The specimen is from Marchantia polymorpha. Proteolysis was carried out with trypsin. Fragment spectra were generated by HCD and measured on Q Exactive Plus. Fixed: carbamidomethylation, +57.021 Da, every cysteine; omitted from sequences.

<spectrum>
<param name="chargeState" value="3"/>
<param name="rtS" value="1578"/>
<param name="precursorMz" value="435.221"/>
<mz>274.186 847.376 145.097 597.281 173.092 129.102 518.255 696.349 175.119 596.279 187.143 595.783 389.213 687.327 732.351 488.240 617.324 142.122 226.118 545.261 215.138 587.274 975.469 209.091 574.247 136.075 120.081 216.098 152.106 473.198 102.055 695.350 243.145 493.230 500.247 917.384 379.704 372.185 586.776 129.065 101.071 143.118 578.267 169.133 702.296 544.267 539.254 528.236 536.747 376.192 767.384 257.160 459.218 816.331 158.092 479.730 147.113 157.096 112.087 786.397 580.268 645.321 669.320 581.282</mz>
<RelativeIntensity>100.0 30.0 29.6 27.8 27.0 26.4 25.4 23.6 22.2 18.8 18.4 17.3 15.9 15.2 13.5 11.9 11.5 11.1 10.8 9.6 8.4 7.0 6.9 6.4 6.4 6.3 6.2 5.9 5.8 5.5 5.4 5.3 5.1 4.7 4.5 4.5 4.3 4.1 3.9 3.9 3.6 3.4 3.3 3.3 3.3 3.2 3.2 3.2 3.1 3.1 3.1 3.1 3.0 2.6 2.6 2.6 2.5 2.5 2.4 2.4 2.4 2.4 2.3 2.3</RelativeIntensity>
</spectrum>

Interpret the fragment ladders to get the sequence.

Precursor neutral mass is 1302.641 Da (m/z 435.221, charge state 3+).

Start at 19.018 (water plus a proton) and follow the y series from the C-terminus:
y1 175.119: +156.101 = R
y2 274.186: +99.067 = V
y3 389.213: +115.027 = D
y4 518.255: +129.042 = E
y5 617.324: +99.069 = V
y6 732.351: +115.027 = D
y7 847.376: +115.025 = D
y8 975.469: +128.093 = K
Going from the last y ion to the whole peptide (MH+): 328.18 = residues left unassigned

Series: b; read from: N-terminus; start: a proton (1.007):
b2 215.138: +214.131 = possibly L/I + T
b 687.327: +472.189 = residues left unassigned
b 786.397: +99.070 = V

Joining the ladders at b 215.138 and y 975.469: 114.05 = N

That gives <gap 214.131>NKDDVEDVR; these steps do not settle the rest.

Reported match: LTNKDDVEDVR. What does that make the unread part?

Gap 214.131 -> LT (214.132)
The whole peptide comes to 1302.642 Da, against 1302.641 measured.

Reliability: 99%
Annotation: 274.186 = y2, 847.376 = y7, 518.255 = y4, 175.119 = y1, 187.143 = a2, 595.783 = y10^2, 389.213 = y3, 687.327 = b6, 732.351 = y6, 488.240 = y8^2, 617.324 = y5, 545.261 = y9^2, 215.138 = b2, 587.274 = y10-NH3^2, 975.469 = y8, 216.098 = int. TN, 473.198 = int. NKDD, 102.055 = imm. E, 243.145 = int. NK, 500.247 = y4-H2O, 372.185 = y3-NH3, 586.776 = y10-H2O^2, 536.747 = y9-NH3^2, 257.160 = y2-NH3, 459.218 = int. TNKD, 158.092 = y1-NH3, 479.730 = y8-NH3^2, 112.087 = imm. R-NH3, 786.397 = b7, 669.320 = b6-H2O